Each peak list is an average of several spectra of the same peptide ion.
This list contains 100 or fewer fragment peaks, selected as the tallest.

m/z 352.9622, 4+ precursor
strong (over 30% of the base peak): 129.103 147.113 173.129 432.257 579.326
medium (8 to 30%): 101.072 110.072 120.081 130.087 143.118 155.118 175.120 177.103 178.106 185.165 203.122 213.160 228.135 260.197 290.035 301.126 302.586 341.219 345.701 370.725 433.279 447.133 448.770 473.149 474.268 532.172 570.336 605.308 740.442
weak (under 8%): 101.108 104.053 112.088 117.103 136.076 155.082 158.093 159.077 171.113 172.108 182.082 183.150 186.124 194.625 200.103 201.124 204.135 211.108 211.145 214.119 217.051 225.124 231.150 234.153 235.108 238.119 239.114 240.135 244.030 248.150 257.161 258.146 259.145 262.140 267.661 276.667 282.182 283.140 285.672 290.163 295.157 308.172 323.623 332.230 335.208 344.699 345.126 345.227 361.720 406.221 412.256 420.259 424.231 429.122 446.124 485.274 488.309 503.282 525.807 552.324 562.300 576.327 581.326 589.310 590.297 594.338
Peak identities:
m/z 101.072: immonium Q
m/z 101.108: immonium K
m/z 110.072: immonium H
m/z 129.103: y(1)-H2O
m/z 130.087: y(1)-NH3
m/z 147.113: y(1)
m/z 185.165: a(2)
m/z 213.160: b(2)
m/z 214.119: internal GVG
m/z 240.135: internal TGV-H2O
m/z 258.146: internal TGV
m/z 276.667: y(5)-H2O^2
m/z 285.672: y(5)^2
m/z 308.172: internal GLH
m/z 332.230: y(3)
m/z 341.219: b(3)
m/z 361.720: y(7)-H2O^2
m/z 370.725: y(7)^2
m/z 412.256: b(4)
m/z 420.259: y(8)^2
m/z 424.231: internal HTGK
m/z 433.279: y(4)
m/z 448.770: y(9)^2
m/z 525.807: y(11)-H2O^2
m/z 740.442: y(7)
Interpretation: IVQATGVGLHTGKK
How sure: 0.99
Modifications: none
Molecular formula: C62H109N19O18
Bonds covered: 10 of 13
Protein: UDP-3-O-acyl-N-acetylglucosamine deacetylase (lpxC, P0A725)
Species: Escherichia coli
Residues whose order the peaks leave open: I1-V2, G8-L9, G12-K13

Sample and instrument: Sample organism: Escherichia coli. How were the ions fragmented? By HCD.